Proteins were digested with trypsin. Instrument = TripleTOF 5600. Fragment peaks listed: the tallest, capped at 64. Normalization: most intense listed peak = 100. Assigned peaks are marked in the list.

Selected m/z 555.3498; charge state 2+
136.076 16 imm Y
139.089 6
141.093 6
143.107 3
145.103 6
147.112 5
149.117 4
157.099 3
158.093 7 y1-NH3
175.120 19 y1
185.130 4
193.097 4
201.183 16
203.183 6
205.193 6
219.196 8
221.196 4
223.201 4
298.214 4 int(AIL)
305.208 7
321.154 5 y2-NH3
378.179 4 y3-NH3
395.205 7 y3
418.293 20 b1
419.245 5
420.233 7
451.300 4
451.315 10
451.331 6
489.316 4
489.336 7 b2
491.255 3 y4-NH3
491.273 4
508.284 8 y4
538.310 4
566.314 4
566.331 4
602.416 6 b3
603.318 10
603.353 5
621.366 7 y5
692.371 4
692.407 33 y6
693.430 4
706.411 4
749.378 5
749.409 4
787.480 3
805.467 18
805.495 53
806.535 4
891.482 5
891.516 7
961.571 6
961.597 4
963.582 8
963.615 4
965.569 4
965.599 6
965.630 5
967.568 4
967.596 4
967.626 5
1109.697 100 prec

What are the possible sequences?
[+304.2054]-IAILGYR
Est. probability: 99%
Other possibilities: none

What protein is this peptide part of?
Ras homolog, mTORC1 binding (RHEB, A0ABI7XU85), residues 9 to 15.

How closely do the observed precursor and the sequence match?
Error -5.5 ppm vs. calculated m/z 555.3528.